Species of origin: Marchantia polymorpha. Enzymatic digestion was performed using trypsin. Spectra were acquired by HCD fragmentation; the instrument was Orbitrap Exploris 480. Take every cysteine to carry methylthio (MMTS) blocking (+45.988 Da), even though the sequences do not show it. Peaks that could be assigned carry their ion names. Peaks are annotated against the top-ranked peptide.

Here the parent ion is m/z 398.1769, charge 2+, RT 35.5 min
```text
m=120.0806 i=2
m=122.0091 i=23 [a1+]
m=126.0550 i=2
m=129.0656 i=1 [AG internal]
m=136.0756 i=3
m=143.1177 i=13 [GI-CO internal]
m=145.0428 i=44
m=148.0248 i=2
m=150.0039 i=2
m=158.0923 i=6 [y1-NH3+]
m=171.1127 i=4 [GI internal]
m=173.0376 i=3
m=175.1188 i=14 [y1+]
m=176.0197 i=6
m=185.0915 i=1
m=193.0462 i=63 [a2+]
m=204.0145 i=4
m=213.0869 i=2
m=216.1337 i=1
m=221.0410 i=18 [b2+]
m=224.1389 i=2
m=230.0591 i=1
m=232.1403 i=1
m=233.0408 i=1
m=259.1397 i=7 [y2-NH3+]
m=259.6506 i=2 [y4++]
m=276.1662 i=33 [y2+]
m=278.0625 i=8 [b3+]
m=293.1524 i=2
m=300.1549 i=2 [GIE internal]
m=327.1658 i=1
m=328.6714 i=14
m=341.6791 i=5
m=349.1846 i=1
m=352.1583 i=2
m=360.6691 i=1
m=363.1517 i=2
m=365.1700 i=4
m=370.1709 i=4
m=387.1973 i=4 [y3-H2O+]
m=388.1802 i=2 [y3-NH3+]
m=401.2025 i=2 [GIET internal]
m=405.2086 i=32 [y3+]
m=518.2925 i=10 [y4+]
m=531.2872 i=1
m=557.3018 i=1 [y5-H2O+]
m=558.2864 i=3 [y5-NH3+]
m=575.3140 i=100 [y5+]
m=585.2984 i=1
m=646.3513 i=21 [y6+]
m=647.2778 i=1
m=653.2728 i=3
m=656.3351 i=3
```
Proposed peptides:
- CAGIETR | 99%
Elemental formula: C30H54N10O11S2
Calculated mass: 794.3415 Da
Precursor error: -2.8 ppm
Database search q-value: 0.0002
Neutral mass: 794.339 Da
Stretches of unproven order: none